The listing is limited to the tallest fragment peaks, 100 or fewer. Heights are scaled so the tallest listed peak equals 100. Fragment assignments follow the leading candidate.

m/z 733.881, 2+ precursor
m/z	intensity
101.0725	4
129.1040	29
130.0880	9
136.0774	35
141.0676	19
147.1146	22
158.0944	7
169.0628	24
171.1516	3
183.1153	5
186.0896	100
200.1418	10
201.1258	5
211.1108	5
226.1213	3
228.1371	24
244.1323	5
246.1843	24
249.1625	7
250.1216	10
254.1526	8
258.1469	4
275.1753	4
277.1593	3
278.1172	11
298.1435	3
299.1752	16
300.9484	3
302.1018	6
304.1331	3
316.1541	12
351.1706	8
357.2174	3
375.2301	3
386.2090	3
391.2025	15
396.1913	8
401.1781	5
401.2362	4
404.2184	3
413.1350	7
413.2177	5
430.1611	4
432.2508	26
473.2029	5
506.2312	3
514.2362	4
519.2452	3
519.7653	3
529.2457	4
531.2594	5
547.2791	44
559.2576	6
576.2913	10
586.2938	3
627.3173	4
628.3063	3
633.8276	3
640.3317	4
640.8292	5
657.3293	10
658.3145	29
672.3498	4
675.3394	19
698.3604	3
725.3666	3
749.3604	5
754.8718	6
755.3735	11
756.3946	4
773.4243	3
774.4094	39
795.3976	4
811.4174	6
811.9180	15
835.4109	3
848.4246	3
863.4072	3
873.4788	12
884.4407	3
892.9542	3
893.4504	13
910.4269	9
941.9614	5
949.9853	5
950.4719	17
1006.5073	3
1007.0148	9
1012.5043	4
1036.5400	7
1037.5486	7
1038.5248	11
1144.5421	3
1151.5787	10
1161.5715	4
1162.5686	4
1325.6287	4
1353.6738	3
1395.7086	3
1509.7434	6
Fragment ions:
147.1146,y1
275.1753,y2
404.2184,y3
519.2452,y4
795.3976,y6
910.4269,y7
1038.5248,y8
519.7653,y8²⁺
633.8276,y10²⁺
1353.6738,y11
201.1258,b2
316.1541,b3
129.1040,y1-H2O
130.0880,y1-NH3
258.1469,y2-NH3
386.2090,y3-H2O
183.1153,b2-H2O
298.1435,b3-H2O
725.3666,precursor-NH3²⁺
101.0725,immonium Q
136.0774,immonium Y
Proposed peptide: ISDIKDYLDEQK
Reliability: 99%
Modifications: none
Molecular formula: C64H103N15O24
Theoretical neutral mass: 1465.7300 Da
Explained intensity: 19%
Bond coverage: 10 of 11
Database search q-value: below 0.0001
Neutral mass: 1465.747 Da
Apparently also in the isolation window: ANLNYINDKDYVVQNGEVK (3+, m/z 732.71): b2 186.0896, y2 246.1843, b3 299.1752, y3 375.2301, b4 413.2177, y4 432.2508, y7 773.4243, b10 1161.5715

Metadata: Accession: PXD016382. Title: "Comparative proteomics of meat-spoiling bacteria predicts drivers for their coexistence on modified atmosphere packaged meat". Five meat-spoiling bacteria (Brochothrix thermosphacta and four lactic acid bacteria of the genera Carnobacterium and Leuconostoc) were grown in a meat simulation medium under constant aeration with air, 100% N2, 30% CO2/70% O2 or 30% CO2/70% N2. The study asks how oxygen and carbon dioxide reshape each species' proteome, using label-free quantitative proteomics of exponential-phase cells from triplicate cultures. Sample conditions: material: bacterial cells; medium: meat simulation medium; time: exponential growth phase. Protease used: trypsin. The instrument was Q Exactive HF-X, and the fragmentation method was HCD.